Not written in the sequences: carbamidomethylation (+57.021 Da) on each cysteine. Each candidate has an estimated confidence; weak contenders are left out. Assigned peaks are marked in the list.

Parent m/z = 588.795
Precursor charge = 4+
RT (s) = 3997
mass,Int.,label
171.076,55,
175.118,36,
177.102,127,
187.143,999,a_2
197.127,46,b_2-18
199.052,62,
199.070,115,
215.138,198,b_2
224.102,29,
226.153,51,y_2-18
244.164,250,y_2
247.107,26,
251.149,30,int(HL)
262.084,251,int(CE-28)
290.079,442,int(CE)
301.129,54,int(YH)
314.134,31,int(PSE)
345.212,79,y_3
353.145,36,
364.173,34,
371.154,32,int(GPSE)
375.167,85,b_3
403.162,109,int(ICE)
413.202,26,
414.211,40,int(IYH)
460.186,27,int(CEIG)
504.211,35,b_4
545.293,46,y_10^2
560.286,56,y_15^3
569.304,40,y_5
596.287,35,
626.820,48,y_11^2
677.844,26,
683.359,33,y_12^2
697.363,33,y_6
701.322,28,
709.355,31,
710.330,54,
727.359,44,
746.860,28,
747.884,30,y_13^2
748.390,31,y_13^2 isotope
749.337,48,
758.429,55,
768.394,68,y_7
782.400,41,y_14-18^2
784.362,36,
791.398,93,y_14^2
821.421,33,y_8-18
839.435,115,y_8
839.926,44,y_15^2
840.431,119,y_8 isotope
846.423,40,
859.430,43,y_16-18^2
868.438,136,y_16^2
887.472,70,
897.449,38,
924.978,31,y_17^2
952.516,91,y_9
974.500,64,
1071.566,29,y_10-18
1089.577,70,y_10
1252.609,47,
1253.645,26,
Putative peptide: TICEIGPSEIYHLAAQSHTPK
Estimated confidence: 99%
Chemical formula: C103H162N28O33S; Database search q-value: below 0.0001; Protein: GDP-mannose 4,6-dehydratase (MUR, A0A0K2GG12); Taxon: Nitrospira moscoviensis; Precursor neutral mass: 2351.151 Da; Order taken from the database: T1-I2, S17-H18, P20-K21

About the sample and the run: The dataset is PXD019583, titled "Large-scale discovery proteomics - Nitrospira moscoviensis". The sample was obtained from Nitrospira moscoviensis. Sample conditions: run type: fraction series; strain: M-1; genome: NZ_CP011801.1; material: cells; medium: NOB mineral salts medium with nitrite; setting: membrane bioreactor, steady state; extract: soluble protein fraction, high pH reversed-phase fractionated; fraction: high pH fraction 6. Proteins were cut into peptides with trypsin. Measurements were performed with Q Exactive as the instrument.